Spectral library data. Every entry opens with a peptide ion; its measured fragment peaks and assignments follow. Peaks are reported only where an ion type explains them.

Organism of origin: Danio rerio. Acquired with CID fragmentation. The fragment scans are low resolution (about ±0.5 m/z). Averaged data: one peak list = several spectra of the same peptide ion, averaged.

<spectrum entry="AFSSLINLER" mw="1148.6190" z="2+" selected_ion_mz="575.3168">
<mzs>191.00 219.00 304.20 457.40 466.40 488.20 506.20 507.20 531.40 532.40 566.40 601.40 619.40 644.40 645.40 757.60 844.40 846.60 931.60 932.60 975.40</mzs>
<intensities>6 7 16 13 7 12 22 7 37 11 100 10 17 70 25 8 8 9 26 13 8</intensities>
<ann>"a2" "b2" "y2" "y8-H2O++" "y8++" "b5-H2O" "b5" "b5 iso1" "y4" "y4 iso1" "prec-H2O++" "b6-H2O" "b6" "y5" "y5 iso1" "y6" "y7" "b8" "y8" "y8 iso1" "b9"</ann>
</spectrum>
Confidence: 99%